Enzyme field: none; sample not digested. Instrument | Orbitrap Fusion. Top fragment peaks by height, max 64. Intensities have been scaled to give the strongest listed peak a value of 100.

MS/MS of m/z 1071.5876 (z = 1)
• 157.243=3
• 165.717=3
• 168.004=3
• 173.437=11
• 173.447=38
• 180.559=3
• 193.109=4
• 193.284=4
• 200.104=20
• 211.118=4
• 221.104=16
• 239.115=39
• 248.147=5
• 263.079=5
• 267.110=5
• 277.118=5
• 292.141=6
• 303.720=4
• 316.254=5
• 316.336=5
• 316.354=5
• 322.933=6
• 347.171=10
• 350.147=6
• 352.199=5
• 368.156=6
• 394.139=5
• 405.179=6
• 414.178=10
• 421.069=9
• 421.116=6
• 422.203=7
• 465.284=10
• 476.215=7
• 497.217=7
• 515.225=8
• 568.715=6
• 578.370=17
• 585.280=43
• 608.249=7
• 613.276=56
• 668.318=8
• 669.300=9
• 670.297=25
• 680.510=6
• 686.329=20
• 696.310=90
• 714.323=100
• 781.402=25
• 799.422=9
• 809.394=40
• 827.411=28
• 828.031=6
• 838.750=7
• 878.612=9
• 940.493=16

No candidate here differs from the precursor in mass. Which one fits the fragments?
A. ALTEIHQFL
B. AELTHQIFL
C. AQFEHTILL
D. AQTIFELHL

C. Matched b and y fragment ions: 1 for A, 1 for B, 7 for C and 2 for D.

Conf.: very high, 99%
Ion assignments:
b2: 200.104
b3: 347.171
b4: 476.215
b5: 613.276
b6: 714.323
b7: 827.411
b8: 940.493
y5-H2O: 578.370
b6-H2O: 696.310
b7-H2O: 809.394
a5: 585.280
a6: 686.329
internal-HT-CO: 211.118
internal-HT-H2O: 221.104
internal-HT: 239.115
internal-EH: 267.110
internal-FE: 277.118
internal-EHT-H2O: 350.147
internal-HTI: 352.199
internal-EHT: 368.156
internal-QFE: 405.179
internal-FEH: 414.178
internal-HTIL: 465.284
internal-FEHT: 515.225